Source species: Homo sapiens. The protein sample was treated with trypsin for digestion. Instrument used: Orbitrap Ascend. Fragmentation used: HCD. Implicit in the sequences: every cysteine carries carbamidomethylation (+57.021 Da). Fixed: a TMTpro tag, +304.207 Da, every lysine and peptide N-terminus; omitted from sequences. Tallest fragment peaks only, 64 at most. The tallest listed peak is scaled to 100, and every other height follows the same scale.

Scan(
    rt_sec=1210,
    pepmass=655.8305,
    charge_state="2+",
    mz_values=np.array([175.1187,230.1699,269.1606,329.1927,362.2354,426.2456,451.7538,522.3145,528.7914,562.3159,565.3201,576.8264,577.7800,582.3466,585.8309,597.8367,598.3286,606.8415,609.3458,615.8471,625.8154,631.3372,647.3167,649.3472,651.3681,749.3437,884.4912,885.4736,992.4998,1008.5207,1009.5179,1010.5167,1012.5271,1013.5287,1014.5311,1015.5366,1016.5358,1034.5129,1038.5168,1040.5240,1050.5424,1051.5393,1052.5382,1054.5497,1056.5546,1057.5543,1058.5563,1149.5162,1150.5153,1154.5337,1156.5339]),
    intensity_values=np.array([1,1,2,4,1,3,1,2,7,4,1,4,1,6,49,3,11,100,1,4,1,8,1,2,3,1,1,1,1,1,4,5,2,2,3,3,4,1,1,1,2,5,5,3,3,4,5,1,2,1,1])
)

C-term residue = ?
It is arginine (R).

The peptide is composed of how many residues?
Residue count: 9.

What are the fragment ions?
* 606.8415 = prec-H3PO4^2+
* 631.3372 = b(4)-H3PO4
* 582.3466 = y(5)
* 329.1927 = y(3)
* 562.3159 = b(3)
* 651.3681 = y(6)-H3PO4
* 565.3201 = y(5)-NH3
* 647.3167 = prec-NH3^2+
* 884.4912 = b(6)-H3PO4
* 175.1187 = y(1)
* 749.3437 = y(6)
* 362.2354 = b(1)

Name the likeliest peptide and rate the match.
GAES(+79.97)PRPGR, 0.99